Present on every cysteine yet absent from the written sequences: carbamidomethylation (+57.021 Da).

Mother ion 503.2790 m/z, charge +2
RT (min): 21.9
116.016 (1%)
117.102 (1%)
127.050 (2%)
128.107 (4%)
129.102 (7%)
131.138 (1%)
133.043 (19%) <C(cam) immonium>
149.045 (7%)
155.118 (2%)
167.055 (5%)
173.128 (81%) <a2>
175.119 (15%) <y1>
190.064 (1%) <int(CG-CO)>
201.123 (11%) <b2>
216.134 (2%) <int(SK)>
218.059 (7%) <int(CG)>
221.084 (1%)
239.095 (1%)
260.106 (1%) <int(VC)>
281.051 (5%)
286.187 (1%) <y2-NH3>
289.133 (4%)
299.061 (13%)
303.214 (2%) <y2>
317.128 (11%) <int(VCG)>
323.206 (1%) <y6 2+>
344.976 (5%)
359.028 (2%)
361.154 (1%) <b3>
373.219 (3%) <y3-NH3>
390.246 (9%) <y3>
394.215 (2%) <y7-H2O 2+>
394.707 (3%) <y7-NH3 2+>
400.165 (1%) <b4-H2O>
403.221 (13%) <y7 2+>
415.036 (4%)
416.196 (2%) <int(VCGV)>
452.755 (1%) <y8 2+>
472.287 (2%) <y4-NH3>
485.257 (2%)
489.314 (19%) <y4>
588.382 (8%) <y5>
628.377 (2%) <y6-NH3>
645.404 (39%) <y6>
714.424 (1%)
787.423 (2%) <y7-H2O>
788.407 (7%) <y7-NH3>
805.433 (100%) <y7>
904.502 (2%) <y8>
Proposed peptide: TVCGVVSKR (confident, 99%)
Mods: only the fixed ones; Monoisotopic mass: 1004.5437 Da; Error: -0.3 ppm; Explained intensity: 84%; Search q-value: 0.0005; Taxon: Mus musculus; Order taken from the database: none

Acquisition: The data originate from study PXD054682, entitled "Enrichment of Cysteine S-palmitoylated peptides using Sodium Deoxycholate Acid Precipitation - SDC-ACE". Organisms in this study: Acyrthosiphon pisum and Mus musculus. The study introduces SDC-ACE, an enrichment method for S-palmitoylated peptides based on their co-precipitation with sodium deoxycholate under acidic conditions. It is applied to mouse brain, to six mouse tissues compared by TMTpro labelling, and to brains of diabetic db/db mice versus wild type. Conditions of this sample: material: tissue membrane protein fraction (pooled TMT mix of six tissues); tmt channels: kidney, heart, brain, liver, brown adipose tissue, white adipose tissue (2 replicates each), tissue mixture; extract: SDC-ACE enriched de-palmitoylated peptides; method: TMTpro labelling, high pH RP fractionation, Orbitrap Exploris 480, HCD; fraction: high pH fraction 03. Proteins were digested with trypsin. MS/MS fragmentation: HCD.